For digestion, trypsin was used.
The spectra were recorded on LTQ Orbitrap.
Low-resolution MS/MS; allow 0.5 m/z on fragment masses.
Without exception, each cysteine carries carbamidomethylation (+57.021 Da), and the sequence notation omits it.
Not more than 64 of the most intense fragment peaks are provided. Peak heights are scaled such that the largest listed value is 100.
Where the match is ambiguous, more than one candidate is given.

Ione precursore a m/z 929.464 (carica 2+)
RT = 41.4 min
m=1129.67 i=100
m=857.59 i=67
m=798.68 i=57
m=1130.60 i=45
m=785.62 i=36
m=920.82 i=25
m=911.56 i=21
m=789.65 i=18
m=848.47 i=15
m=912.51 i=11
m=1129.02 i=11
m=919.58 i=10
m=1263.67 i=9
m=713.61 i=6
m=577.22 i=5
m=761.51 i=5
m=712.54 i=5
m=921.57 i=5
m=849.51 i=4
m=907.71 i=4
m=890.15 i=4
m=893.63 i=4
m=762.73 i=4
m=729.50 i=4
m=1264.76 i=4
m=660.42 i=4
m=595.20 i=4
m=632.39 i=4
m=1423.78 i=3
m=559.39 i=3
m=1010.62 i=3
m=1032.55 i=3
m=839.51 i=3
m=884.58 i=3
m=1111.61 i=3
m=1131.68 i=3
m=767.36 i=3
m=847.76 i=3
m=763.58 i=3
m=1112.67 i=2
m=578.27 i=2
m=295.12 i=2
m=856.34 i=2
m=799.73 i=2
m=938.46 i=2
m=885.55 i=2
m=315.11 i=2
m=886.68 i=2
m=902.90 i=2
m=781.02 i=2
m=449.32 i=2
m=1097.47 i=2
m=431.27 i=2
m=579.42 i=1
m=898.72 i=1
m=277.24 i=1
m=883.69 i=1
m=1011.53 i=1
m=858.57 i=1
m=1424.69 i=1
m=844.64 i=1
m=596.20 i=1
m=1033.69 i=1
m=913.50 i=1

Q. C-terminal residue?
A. Arginine [R].

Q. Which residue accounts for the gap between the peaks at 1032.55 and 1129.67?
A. The observed gap, 97.12, agrees with the residue mass of proline (P), 97.05.

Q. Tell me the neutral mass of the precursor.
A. 1856.913 Da, the result of (m/z minus 1.00728) times 2.

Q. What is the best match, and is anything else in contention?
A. FDATCK(+6)PLASTTQYSR(+6)
Estimated confidence: 99%
Not ruled out: none found

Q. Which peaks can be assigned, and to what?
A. 1129.67 -> y10, 798.68 -> y14²⁺, 1130.60 -> y10 iso1, 920.82 -> precursor-H2O²⁺, 911.56 -> a8, 789.65 -> y14-H2O²⁺, 848.47 -> y7, 919.58 -> y8, 1263.67 -> y11, 577.22 -> b5-H2O, 761.51 -> y6, 849.51 -> y7 iso1, 729.50 -> b6, 1264.76 -> y11 iso1, 660.42 -> y5, 595.20 -> b5, 632.39 -> y11²⁺, 1423.78 -> y12, 559.39 -> y4, 1010.62 -> b9, 1032.55 -> y9, 839.51 -> b15²⁺, 1111.61 -> y10-H2O, 431.27 -> y3, 1011.53 -> b9 iso1, 1424.69 -> y12 iso1, 596.20 -> b5 iso1, 1033.69 -> y9 iso1